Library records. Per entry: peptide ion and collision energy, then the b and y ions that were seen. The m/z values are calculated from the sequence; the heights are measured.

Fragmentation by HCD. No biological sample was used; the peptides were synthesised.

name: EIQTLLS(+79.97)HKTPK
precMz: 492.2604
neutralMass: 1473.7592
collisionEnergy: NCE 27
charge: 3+
mz_values: [147.1128, 243.1339, 244.1656, 305.6872, 345.2133, 389.1864, 445.7284, 473.3082, 502.2704, 552.7943, 610.3671, 616.8235, 777.3655]
intensity_values: [220, 220, 530, 80, 180, 140, 160, 80, 280, 1000, 60, 130, 70]
assignment: ["y1", "b2", "y2", "y5²⁺", "y3", "y6²⁺", "y7²⁺", "y4", "y8²⁺", "y9²⁺", "y5", "y10²⁺", "y6"]

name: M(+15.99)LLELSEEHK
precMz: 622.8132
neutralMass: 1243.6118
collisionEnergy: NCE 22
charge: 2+
mz_values: [147.1128, 261.1267, 284.1717, 374.2108, 413.2143, 492.7535, 503.2534, 542.2569, 549.2955, 549.7604, 616.3375, 629.2889, 703.3695, 742.3730, 832.4121, 871.4156, 961.4547, 984.4996, 1097.5837, 1098.5135]
intensity_values: [130, 910, 170, 860, 90, 160, 390, 110, 40, 40, 190, 580, 40, 620, 30, 1000, 60, 980, 70, 100]
assignment: ["y1", "b2", "y2", "b3", "y3", "y8²⁺", "b4", "y4", "y9²⁺", "b9²⁺", "b5", "y5", "b6", "y6", "b7", "y7", "b8", "y8", "y9", "b9"]

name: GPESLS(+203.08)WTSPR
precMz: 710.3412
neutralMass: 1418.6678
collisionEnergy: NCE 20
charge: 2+
mz_values: [272.1717, 284.1241, 359.2037, 460.2514, 484.2402, 646.3307, 936.4421, 1136.5582]
intensity_values: [300, 330, 1000, 490, 860, 610, 910, 210]
assignment: ["y2", "b3", "y3", "y4", "b5", "y5", "y6", "y8"]

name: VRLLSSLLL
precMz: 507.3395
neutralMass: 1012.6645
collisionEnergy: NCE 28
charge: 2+
mz_values: [132.1019, 245.1860, 328.7081, 385.2502, 441.7922, 482.3449, 569.3770, 656.4090, 769.4930, 882.5771]
intensity_values: [220, 220, 20, 40, 20, 20, 30, 210, 1000, 420]
assignment: ["y1", "y2", "b6²⁺", "b7²⁺", "b8²⁺", "b4", "b5", "b6", "b7", "b8"]

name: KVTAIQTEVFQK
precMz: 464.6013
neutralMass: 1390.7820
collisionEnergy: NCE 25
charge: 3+
mz_values: [147.1128, 228.1707, 257.1734, 261.1577, 275.1714, 321.2027, 329.2183, 371.7265, 376.2029, 400.2554, 422.2398, 436.2478, 440.2322, 513.3395, 521.3082, 582.8166, 623.3455, 632.3508, 641.3981, 650.3508, 742.4457, 751.3985, 871.4883, 879.4570, 970.5568]
intensity_values: [140, 40, 50, 40, 140, 110, 50, 60, 90, 880, 430, 10, 30, 1000, 620, 20, 40, 60, 210, 350, 70, 960, 70, 90, 30]
assignment: ["y1", "b2", "b5²⁺", "y4²⁺", "y2", "b6²⁺", "b3", "b7²⁺", "y6²⁺", "b4", "y3", "b8²⁺", "y7²⁺", "b5", "y4", "y10²⁺", "b11²⁺", "y11²⁺", "b6", "y5", "b7", "y6", "b8", "y7", "b9"]

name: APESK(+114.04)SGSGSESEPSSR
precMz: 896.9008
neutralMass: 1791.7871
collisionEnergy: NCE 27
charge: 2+
mz_values: [169.0972, 175.1190, 298.1397, 385.1718, 446.2358, 575.2784, 627.3097, 662.3104, 704.8186, 714.3417, 748.3346, 771.3632, 791.3530, 812.8559, 858.3952, 861.3823, 878.3850, 915.4166, 935.4065, 1002.4487, 1022.4385, 1079.4600, 1131.4912, 1166.4919, 1218.5233, 1347.5659, 1408.6299, 1495.6619, 1624.7045]
intensity_values: [110, 40, 120, 60, 940, 120, 420, 260, 120, 270, 440, 120, 110, 150, 170, 790, 70, 110, 340, 60, 170, 580, 120, 1000, 60, 500, 160, 190, 50]
assignment: ["b2", "y1", "b3", "b4", "y4", "y5", "b5", "y6", "y13²⁺", "b6", "y14²⁺", "b7", "y7", "y15²⁺", "b8", "y16²⁺", "y8", "b9", "y9", "b10", "y10", "y11", "b11", "y12", "b12", "b13", "y13", "y14", "y15"]

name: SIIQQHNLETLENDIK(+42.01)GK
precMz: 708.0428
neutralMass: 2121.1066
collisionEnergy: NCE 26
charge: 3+
mz_values: [147.1128, 201.1234, 204.1343, 314.2074, 374.2398, 467.7589, 479.7638, 487.3239, 530.2877, 532.2802, 582.8040, 602.3508, 651.3510, 708.3724, 716.3937, 776.9019, 818.4023, 821.4265, 845.4363, 904.9605, 934.5105, 958.5204, 961.5025, 1059.5681, 1063.5531, 1164.6007, 1188.6107]
intensity_values: [20, 140, 90, 20, 120, 20, 10, 50, 20, 40, 70, 60, 20, 1000, 220, 20, 20, 40, 260, 50, 50, 110, 170, 140, 80, 40, 40]
assignment: ["y1", "b2", "y2", "b3", "y3", "b8²⁺", "y8²⁺", "y4", "y9²⁺", "b9²⁺", "b10²⁺", "y5", "y11²⁺", "y12²⁺", "y6", "y13²⁺", "b14²⁺", "b7", "y7", "y15²⁺", "b8", "y8", "y16²⁺", "y9", "b9", "b10", "y10"]

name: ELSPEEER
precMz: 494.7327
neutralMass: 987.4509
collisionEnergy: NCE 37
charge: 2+
mz_values: [175.1190, 243.1339, 304.1616, 330.1534, 373.6694, 433.2041, 562.2467, 659.2995, 746.3315, 859.4156]
intensity_values: [250, 150, 350, 840, 40, 380, 570, 1000, 660, 20]
assignment: ["y1", "b2", "y2", "y5²⁺", "y6²⁺", "y3", "y4", "y5", "y6", "y7"]

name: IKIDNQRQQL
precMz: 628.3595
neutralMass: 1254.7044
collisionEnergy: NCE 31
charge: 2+
mz_values: [242.1863, 260.1605, 355.2704, 470.2973, 498.7829, 544.3202, 562.8122, 571.8174, 584.3402, 672.3787, 786.4217, 868.4999, 901.4486, 996.5585, 1014.5327]
intensity_values: [370, 20, 150, 100, 60, 70, 190, 820, 20, 70, 240, 20, 520, 40, 1000]
assignment: ["b2", "y2", "b3", "b4", "b8²⁺", "y4", "b9²⁺", "y9²⁺", "b5", "y5", "y6", "b7", "y7", "b8", "y8"]

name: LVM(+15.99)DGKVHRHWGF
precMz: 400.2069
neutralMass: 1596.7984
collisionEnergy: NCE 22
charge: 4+
mz_values: [166.0863, 213.1598, 223.1077, 360.1952, 375.2018, 397.2135, 409.1870, 420.2066, 462.5559, 469.7408, 475.2221, 478.2471, 495.5787, 562.2991, 619.8125, 660.3385, 693.3302]
intensity_values: [104, 42, 31, 10, 292, 21, 21, 10, 417, 42, 42, 52, 1000, 31, 146, 10, 94]
assignment: ["y1", "b2", "y2", "b3", "y9³⁺", "b10³⁺", "y3", "y6²⁺", "y11³⁺", "y7²⁺", "b4", "b12³⁺", "y12³⁺", "y9²⁺", "y10²⁺", "b6", "y11²⁺"]